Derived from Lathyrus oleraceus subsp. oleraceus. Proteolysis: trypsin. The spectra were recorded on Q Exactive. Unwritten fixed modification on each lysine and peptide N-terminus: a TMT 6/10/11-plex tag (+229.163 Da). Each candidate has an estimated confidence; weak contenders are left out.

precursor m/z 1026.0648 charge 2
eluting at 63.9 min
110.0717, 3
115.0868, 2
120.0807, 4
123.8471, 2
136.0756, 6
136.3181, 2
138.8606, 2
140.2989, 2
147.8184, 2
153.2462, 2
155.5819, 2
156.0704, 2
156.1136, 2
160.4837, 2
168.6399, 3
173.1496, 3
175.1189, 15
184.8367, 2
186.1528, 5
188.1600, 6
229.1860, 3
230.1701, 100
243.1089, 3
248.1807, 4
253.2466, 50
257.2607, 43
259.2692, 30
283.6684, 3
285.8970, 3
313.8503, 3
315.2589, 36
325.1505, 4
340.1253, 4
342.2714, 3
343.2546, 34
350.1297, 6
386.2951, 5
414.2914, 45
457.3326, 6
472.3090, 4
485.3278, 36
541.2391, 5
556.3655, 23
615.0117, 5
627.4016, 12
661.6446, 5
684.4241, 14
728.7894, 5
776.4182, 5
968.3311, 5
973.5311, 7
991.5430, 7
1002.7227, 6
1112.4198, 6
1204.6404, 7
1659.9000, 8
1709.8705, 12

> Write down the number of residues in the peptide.
It has 18 residues.

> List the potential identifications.
IAAAAGYSGVAFNQNVLR (0.99)

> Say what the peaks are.
* 230.1701 = cleaved tag
* 414.2914 = b2
* 315.2589 = a1
* 485.3278 = b3
* 343.2546 = b1
* 556.3655 = b4
* 175.1189 = y1
* 684.4241 = b6
* 627.4016 = b5
* 973.5311 = b9-H2O
* 991.5430 = b9
* 1204.6404 = y11
* 457.3326 = a3
* 136.0756 = imm(Y)
* 386.2951 = a2
* 120.0807 = imm(F)
* 243.1089 = internal NQ

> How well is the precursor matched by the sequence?
Calculated m/z: 1026.0654; error: -0.6 ppm.

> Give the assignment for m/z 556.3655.
The peak at m/z 556.3655 is b4: the first 4 residues (IAAA), charge 1+.